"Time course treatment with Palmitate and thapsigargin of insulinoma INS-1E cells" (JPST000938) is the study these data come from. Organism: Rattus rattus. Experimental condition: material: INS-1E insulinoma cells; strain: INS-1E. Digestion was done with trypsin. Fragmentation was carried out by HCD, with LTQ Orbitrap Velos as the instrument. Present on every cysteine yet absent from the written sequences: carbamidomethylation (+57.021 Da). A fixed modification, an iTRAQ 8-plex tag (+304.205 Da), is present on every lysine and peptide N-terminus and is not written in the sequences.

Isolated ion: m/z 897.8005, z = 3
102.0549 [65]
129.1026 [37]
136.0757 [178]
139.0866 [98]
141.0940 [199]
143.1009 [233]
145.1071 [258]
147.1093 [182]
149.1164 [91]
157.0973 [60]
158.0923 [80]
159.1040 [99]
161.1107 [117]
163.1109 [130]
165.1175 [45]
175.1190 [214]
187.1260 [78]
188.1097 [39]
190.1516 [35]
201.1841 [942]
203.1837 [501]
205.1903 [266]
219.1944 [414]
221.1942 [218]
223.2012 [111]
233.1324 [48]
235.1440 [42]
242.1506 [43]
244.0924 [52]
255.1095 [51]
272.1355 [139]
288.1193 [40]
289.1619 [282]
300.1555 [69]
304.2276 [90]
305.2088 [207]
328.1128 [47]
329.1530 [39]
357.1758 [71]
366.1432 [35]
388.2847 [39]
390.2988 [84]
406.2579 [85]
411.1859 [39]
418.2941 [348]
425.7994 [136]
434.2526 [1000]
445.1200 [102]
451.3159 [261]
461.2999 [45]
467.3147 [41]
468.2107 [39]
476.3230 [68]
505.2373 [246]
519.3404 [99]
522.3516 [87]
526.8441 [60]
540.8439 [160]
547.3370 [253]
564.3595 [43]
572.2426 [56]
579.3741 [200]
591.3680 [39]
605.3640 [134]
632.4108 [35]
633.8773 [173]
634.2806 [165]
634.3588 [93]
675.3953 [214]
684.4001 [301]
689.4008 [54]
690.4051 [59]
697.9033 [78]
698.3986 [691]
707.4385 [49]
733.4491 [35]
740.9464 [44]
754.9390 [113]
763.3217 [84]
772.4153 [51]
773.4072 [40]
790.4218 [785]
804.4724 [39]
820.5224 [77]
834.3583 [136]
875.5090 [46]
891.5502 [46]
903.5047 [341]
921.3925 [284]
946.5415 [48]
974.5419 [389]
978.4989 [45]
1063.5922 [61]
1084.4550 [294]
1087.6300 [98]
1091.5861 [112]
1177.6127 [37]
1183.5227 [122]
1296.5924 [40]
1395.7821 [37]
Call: LKTEEGEIVYSAEESENR
Reliability: confident
Elemental formula: C101[13C]14H187N29[15N]2O42; Intensity explained: 32%; Cleavages seen: 16 of 17; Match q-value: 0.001; Measured neutral mass: 2690.380 Da
Fragment matches:
- y1, 175.1190
- y2, 289.1619
- y4, 505.2373
- y5, 634.2806
- y6, 763.3217
- y7, 834.3583
- y8, 921.3925
- y9, 1084.4550
- y10, 1183.5227
- y11, 1296.5924
- b1, 418.2941
- b2(2+), 425.7994
- b3(2+), 476.3230
- b4(2+), 540.8439
- b5(2+), 605.3640
- b6(2+), 633.8773
- b7, 1395.7821
- b7(2+), 698.3986
- b8(2+), 754.9390
- b9(2+), 804.4724
- y1-NH3, 158.0923
- y2-NH3, 272.1355
- b3-H2O(2+), 467.3147
- b7-H2O(2+), 689.4008
- a1, 390.2988
- SAE internal, 288.1193
- GEI internal, 300.1555
- immonium E, 102.0549
- immonium Y, 136.0757
- cleaved tag, 305.2088
Likely interfering peptide: ELQDLALQGAK, charge 2, m/z 897.53; its peaks: y1 451.3159, y2 522.3516, b2 547.3370, y3 579.3741, b3 675.3953, y4 707.4385, b4 790.4218, y5 820.5224, y6 891.5502, b5 903.5047, b6 974.5419, b7 1087.6300